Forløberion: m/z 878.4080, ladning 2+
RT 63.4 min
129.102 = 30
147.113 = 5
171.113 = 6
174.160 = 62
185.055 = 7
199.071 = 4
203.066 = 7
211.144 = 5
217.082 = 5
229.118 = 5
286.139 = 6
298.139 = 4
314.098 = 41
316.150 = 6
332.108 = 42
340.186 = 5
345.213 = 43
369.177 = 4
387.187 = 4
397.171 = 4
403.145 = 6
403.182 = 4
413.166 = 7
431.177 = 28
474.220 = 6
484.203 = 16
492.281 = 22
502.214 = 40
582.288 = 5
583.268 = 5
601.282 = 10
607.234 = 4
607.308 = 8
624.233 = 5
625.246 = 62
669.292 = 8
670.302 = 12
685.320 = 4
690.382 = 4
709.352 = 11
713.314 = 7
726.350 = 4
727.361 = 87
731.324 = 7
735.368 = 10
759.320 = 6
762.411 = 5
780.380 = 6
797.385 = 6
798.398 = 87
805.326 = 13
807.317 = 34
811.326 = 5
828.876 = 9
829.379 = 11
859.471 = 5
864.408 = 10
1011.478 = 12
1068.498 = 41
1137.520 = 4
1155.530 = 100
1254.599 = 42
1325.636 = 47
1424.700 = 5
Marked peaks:
| m/z | ion |
|---|---|
| 147.113 | y1+ |
| 345.213 | y3+ |
| 492.281 | y4+ |
| 607.308 | y5+ |
| 735.368 | y6+ |
| 864.408 | y7+ |
| 1011.478 | y8+ |
| 1068.498 | y9+ |
| 1155.530 | y10+ |
| 1254.599 | y11+ |
| 1325.636 | y12+ |
| 1424.700 | y13+ |
| 203.066 | b2+ |
| 332.108 | b3+ |
| 431.177 | b4+ |
| 502.214 | b5+ |
| 601.282 | b6+ |
| 129.102 | y1-H2O+ |
| 1137.520 | y10-H2O+ |
| 185.055 | b2-H2O+ |
| 314.098 | b3-H2O+ |
| 413.166 | b4-H2O+ |
| 484.203 | b5-H2O+ |
| 583.268 | b6-H2O+ |
| 670.302 | b7-H2O+ |
| 403.182 | a4+ |
| 474.220 | a5+ |
| 171.113 | internal VA |
| 199.071 | internal SE-H2O |
| 217.082 | internal SE |
| 229.118 | internal EV |
| 298.139 | internal SEV-H2O |
| 316.150 | internal SEV |
| 387.187 | internal SEVA |
Best match: DSEVAVSGFEQDFPTK
Conf.: firm, 99%
Calculated mass: 1754.7999 Da | Share of listed intensity explained: 57%

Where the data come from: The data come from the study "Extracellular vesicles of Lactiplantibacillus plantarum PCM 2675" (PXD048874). Sample conditions: organism: Lactiplantibacillus plantarum; strain: PCM 2675; material: extracellular vesicles; medium: MRS agar. Peptides were produced with trypsin as the protease. Data were collected on Q Exactive HF.